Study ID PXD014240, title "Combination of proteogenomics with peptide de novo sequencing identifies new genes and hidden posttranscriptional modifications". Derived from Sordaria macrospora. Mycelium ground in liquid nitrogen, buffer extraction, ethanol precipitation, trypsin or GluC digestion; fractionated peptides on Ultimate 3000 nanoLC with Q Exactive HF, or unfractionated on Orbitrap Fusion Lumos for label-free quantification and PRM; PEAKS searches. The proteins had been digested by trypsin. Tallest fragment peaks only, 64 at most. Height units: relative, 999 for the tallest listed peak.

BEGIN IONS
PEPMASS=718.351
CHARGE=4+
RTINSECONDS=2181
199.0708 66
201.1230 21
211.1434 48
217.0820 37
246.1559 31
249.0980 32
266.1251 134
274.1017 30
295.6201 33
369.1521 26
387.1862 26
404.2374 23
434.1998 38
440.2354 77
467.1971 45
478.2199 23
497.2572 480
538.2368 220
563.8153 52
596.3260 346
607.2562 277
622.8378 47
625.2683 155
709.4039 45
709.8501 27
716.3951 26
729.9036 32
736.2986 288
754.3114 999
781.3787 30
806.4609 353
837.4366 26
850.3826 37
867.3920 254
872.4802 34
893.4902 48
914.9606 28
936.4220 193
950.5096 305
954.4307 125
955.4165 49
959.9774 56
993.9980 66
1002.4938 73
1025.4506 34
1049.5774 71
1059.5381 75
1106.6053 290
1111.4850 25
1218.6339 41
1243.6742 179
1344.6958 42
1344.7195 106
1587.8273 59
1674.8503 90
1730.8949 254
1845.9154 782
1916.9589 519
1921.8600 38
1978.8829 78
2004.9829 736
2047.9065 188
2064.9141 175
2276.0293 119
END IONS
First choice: HQSNASELSADGSEITHGVGSPLVGGHAR
Estimated confidence: 99%
Competing matches: n/a
PTMs: none | Molecular formula: C118H188N40O44 | Monoisotopic mass: 2869.3703 Da | Share of listed intensity explained: 80% | Bonds covered: 22 of 28 | Species: Sordaria macrospora | Measured neutral mass: 2869.375 Da | Residues the ladder does not order: H1-Q2, S3-N4, S13-I15, G26-H27, A28-R29
Assignments: 199.0708 is SE-H2O internal | 201.1230 is LS internal | 211.1434 is PL internal | 217.0820 is SE internal | 246.1559 is y2 | 249.0980 is b2-NH3 | 266.1251 is b2 | 274.1017 is SAD internal | 387.1862 is LSAD internal | 434.1998 is b8++ | 440.2354 is y4 | 467.1971 is b4 | 497.2572 is y5 | 538.2368 is b5 | 596.3260 is y6 | 607.2562 is b6-H2O | 625.2683 is b6 | 709.4039 is y7 | 736.2986 is b7-H2O | 754.3114 is b7 | 806.4609 is y8 | 837.4366 is y17++ | 867.3920 is b8 | 893.4902 is y9 | 914.9606 is y19-NH3++ | 936.4220 is b9-H2O | 950.5096 is y10 | 954.4307 is b9 | 1002.4938 is y21++ | 1025.4506 is b10 | 1049.5774 is y11 | 1106.6053 is y12 | 1243.6742 is y13 | 1344.7195 is y14 | 1730.8949 is y18 | 1845.9154 is y19 | 1916.9589 is y20 | 2047.9065 is b21-NH3 | 2064.9141 is b21